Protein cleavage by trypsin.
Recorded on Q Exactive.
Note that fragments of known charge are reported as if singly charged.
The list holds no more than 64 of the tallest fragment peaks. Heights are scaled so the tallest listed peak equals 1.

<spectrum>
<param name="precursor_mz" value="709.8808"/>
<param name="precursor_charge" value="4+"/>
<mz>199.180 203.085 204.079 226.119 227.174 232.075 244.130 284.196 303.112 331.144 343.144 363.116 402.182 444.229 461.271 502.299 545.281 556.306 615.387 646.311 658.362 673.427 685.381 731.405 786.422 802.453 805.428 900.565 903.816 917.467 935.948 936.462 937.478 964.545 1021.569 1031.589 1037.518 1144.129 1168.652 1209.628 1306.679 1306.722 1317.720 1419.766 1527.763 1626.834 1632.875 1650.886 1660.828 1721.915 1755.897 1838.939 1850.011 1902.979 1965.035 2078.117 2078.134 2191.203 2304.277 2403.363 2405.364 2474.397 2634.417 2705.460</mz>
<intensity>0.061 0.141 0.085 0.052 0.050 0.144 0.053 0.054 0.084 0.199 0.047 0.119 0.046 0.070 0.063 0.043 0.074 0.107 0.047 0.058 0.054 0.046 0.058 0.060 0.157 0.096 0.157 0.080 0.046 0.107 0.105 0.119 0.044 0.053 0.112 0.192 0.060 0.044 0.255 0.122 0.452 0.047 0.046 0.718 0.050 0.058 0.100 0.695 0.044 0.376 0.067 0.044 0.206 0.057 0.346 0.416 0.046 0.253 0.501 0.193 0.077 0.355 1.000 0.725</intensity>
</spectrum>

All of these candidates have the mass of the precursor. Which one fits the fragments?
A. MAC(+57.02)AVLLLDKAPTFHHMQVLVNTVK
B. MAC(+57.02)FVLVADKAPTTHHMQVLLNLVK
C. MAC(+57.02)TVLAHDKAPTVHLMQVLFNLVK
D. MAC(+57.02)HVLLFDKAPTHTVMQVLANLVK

Option: A; peptide: MAC(+57.02)AVLLLDKAPTFHHMQVLVNTVK. Series b and y, matched ions: 19 for A, 6 for B, 6 for C and 6 for D.

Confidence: 0.99
Peak labels: 461.271 is y4, 673.427 is y6 +LV, 1031.589 is y9 +MQV, 1168.652 is y10 +H, 1650.886 is y14, 1721.915 is y15 +A, 1850.011 is y16 +K, 1965.035 is y17 +D, 2078.117 is y18 +L, 2191.203 is y19 +L, 2304.277 is y20 +L, 2403.363 is y21 +V, 2474.397 is y22 +A, 2634.417 is y23 +C(+57.02), 1317.720 is y23++, 2705.460 is y24 +A, 203.085 is b2 +MA, 363.116 is b3 +C(+57.02), 646.311 is b6 +AVL, 1632.875 is y14-H2O, 1144.129 is y20-NH3++, 199.180 is internal LL-CO, 204.079 is internal AC(+57.02)-CO, 227.174 is internal LL, 232.075 is internal AC(+57.02), 244.130 is internal DK, 284.196 is internal AVL, 303.112 is internal AC(+57.02)A, 331.144 is internal C(+57.02)AV, 402.182 is internal AC(+57.02)AV, 444.229 is internal C(+57.02)AVL